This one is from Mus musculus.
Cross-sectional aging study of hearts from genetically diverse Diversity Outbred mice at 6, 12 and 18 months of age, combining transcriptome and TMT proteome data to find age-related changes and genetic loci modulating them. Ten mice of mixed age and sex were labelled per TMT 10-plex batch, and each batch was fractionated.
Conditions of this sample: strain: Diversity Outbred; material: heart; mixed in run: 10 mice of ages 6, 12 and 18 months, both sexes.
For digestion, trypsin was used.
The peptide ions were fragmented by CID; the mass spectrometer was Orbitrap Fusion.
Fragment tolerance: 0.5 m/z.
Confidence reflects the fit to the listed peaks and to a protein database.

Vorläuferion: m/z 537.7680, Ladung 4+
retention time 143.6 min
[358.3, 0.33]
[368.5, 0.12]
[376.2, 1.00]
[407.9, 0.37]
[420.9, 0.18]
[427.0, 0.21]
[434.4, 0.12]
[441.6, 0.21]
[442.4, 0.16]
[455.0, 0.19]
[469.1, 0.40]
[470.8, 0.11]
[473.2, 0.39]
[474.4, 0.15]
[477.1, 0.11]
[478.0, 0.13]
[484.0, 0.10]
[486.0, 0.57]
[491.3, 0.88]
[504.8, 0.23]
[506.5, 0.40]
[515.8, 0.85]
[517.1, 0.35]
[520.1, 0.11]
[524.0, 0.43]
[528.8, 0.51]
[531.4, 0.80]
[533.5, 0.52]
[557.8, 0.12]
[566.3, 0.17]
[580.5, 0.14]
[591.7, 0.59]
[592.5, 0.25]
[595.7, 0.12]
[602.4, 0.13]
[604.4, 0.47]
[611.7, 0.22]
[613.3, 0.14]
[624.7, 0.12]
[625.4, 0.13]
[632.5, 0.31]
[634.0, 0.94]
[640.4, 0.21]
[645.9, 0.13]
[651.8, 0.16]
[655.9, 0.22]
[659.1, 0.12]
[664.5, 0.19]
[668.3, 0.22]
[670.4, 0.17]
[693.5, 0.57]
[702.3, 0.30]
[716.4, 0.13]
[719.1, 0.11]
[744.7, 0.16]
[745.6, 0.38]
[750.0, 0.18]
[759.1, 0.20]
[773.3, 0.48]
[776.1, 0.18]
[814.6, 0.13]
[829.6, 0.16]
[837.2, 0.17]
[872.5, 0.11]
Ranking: {"(tmt)-DSVTLHWDLPLIDGGSR plus a calcium ion in place of two protons (+37.947 Da), site not determined": "90%"}
From protein: Titin (Ttn, A2ASS6)
Species: Mus musculus
Observed mass: 2147.043 Da
Ions assigned: 376.2: y4 | 407.9: y8 2+ | 491.3: y5 | 506.5: y13 3+ | 531.4: b3 | 533.5: parent-H2O 4+ | 602.4: b8-H2O 2+ or y16 3+ | 604.4: y6 | 632.5: b4 | 634.0: y11 2+ | 716.4: b10 2+ | 745.6: b5 | 759.1: y13 2+ | 773.3: b11 2+ | 814.6: y8 | 829.6: b12 2+